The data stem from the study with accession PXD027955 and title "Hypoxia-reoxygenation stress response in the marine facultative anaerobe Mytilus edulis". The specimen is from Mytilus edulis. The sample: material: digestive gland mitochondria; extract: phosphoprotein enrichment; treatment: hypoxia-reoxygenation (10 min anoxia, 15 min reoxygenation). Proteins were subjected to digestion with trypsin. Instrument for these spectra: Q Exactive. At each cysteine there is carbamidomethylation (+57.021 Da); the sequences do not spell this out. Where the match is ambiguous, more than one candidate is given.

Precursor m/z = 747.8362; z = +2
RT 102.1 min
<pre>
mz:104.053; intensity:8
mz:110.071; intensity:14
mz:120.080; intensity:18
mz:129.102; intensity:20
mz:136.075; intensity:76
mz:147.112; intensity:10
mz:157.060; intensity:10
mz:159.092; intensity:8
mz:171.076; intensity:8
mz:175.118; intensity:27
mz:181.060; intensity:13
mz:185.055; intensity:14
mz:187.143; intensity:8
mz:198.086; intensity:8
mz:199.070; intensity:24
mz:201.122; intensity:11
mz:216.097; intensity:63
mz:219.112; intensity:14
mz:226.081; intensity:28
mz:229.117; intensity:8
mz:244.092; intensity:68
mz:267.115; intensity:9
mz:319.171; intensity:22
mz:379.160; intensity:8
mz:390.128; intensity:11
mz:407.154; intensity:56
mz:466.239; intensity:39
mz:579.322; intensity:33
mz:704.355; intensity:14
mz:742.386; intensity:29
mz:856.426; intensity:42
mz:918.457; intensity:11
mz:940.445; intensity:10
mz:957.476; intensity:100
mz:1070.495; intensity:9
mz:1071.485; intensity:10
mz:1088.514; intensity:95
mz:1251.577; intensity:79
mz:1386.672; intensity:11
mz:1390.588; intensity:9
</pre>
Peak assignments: 175.118 y1 +R, 319.171 y3 +GS, 466.239 y4 +F, 579.322 y5 +L, 742.386 y6 +Y, 856.426 y7 +N, 957.476 y8 +T, 1088.514 y9 +M, 1251.577 y10 +Y, 244.092 b2 +NE, 407.154 b3 +Y, 940.445 y8-NH3, 1070.495 y9-H2O, 1071.485 y9-NH3, 226.081 b2-H2O, 390.128 b3-NH3, 216.097 a2, 379.160 a3, 104.053 imm. M, 120.080 imm. F, 136.075 imm. Y
What it could be:
1. NEYMTNYLFGSR: near certain
Mods: none
Formula: C66H95N17O21S
Error: -2.1 ppm
Explained intensity: 79%
Bonds covered: 9 of 11
Protein: RP-S2 (MEDL_49016, A0A8S3TYX1)
Measured neutral mass: 1493.658 Da
Residues the ladder does not order: N1-E2, G10-S11